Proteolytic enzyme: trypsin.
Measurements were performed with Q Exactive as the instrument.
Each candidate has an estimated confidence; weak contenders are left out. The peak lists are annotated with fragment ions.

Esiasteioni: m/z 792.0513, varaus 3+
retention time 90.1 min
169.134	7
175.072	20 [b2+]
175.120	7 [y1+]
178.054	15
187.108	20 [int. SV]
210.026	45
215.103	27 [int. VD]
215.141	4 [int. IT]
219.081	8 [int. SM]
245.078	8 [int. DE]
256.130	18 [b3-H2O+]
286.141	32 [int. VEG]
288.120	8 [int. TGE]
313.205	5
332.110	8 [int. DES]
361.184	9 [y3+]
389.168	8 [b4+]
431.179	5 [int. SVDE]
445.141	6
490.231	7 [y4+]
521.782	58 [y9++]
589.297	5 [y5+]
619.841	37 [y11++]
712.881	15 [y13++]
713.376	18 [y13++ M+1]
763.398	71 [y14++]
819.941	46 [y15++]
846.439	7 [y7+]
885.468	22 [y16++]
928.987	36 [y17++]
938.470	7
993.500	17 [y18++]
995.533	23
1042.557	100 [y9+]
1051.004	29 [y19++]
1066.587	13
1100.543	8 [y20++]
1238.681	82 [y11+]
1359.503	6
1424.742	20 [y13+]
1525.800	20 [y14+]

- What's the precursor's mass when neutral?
  Evaluating 3 × (m/z − 1.00728) gives 2373.132 Da.

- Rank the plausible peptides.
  {"SSVDESMITGEPVPVEKVEGER": "99%"}

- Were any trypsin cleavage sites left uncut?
  The missed-cleavage count is 1, with no cut after K17.

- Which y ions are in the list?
  y1, y3, y4, y5, y7, y9, y11, y13, y14, y15, y16, y17, y18, y19 and y20.

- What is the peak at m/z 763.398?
  m/z: 763.398 | Ion: y14++ | Description: the last 14 residues (TGEPVPVEKVEGER), charge 2+